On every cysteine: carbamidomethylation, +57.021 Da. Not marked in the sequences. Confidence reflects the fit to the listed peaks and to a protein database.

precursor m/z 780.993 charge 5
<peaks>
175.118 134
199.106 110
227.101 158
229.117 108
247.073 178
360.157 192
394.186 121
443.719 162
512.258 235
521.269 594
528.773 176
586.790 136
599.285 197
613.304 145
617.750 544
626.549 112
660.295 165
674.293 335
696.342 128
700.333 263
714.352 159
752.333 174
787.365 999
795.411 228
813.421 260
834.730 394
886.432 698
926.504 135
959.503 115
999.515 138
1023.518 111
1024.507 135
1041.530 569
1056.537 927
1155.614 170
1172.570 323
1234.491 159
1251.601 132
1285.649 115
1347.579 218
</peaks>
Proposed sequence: QTHFVTVLDMLLPEGATDHYFTDLVGLVSTSHAER with an M+1 precursor - almost certain
Mods: none
Elemental formula: C174H267N45O55S
Share of listed intensity explained: 82%
Precursor neutral mass: 3899.929 Da (M+1 peak)
Order not shown by the fragments: Q1-V5, P13-L24, H32-E34
Peaks accounted for: {"y1": 175.118, "int. PE-CO": 199.106, "int. PE": 227.101, "int. LD": 229.117, "int. DM": 247.073, "int. LDM": 360.157, "y7^2+": 394.186, "y8^2+": 443.719, "y4": 512.258, "b9^2+": 521.269, "y10^2+": 528.773, "b10^2+": 586.790, "y5": 599.285, "b5": 613.304, "b6-H2O": 696.342, "y6": 700.333, "b6": 714.352, "y7": 787.365, "b7-H2O": 795.411, "b7": 813.421, "y23^3+": 834.730, "y8": 886.432, "b8": 926.504, "y9": 999.515, "b9-H2O": 1023.518, "b9-NH3": 1024.507, "b9": 1041.530, "y10": 1056.537, "y11": 1155.614, "b10": 1172.570, "y23^2+": 1251.601, "b11": 1285.649}

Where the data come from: The sample comes from Saccharomyces cerevisiae. Recorded for this sample: strain: BY4742 derivative; material: purified oligosaccharyltransferase complex; genotype: OST3 complex only (ost6 deletion, OST3 overexpression, OST4-1D4 tag); extract: tryptic peptides, EndoH deglycosylated. Proteins were cut into peptides with trypsin. Spectra from Q Exactive, fragmentation method HCD.